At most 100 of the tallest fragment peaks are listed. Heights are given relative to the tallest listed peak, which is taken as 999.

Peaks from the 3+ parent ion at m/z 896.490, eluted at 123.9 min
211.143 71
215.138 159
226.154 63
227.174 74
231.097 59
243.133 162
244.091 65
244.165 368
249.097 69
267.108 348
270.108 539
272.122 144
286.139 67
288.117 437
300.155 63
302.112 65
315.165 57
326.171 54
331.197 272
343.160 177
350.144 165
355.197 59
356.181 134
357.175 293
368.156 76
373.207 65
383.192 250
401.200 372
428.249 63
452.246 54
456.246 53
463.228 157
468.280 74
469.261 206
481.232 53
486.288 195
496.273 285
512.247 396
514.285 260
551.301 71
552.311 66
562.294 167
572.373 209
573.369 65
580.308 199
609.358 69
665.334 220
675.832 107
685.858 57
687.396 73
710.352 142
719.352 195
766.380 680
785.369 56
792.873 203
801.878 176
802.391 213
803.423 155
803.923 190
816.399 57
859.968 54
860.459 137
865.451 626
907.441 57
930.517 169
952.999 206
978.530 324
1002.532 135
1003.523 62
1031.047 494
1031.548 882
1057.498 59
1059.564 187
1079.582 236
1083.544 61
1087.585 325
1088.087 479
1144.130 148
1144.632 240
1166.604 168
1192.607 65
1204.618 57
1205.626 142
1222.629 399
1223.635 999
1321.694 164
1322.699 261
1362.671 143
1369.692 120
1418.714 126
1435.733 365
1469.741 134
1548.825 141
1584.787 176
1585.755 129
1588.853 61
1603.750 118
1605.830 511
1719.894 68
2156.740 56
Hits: {"GTELLLGVDALGLNVYEKDDKLSPK": "99%"}
PTMs: none
Elemental formula: C120H199N29O40
Calculated mass: 2686.4429 Da
Share of listed intensity explained: 52%
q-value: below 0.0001
Protein match: RDX (MEDL_36806, A0A8S3T3C9)
Position in protein: 213-237
Order not shown by the fragments: G1-E3, D9-A10, K18-D19, K21-L22, P24-K25
Fragment matches: 1031.55 y19²⁺ 13C | 270.11 b3-H2O | 1605.83 y14 | 1031.05 y19²⁺ | 1088.09 y20²⁺ 13C | 288.12 b3 | 1222.63 y10 | 401.20 b4 | 244.17 y2 | 1435.73 y12 | 1087.59 y20²⁺ | 357.18 int DALG | 496.27 b5-H2O | 331.20 y3 | 1322.70 y11 13C | 514.29 b5 | 383.19 b4-H2O | 1144.63 y21²⁺ 13C | 572.37 y5 | 953.00 y17²⁺ | 486.29 a5 | 803.92 y14²⁺ 13C | 1059.56 y9 | 343.16 int GVDA | 930.52 y8 | 1321.69 y11 | 803.42 y14²⁺ | 1144.13 y21²⁺ | 272.12 int GVD | 1548.83 y13 | 1002.53 y18²⁺ | 1418.71 y12-NH3 | 687.40 y6 | 609.36 b6-H2O | 286.14 int VDA | 373.21 a4 | 300.16 int DAL | 226.15 y2-H2O | 1204.62 y10-H2O | 859.97 y15²⁺

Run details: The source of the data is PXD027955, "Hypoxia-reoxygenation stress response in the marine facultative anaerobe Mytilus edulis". The biological material was derived from Mytilus edulis. Sample conditions: material: digestive gland mitochondria; extract: phosphoprotein enrichment; treatment: normoxic control. Digest: trypsin. Spectra were acquired on Q Exactive.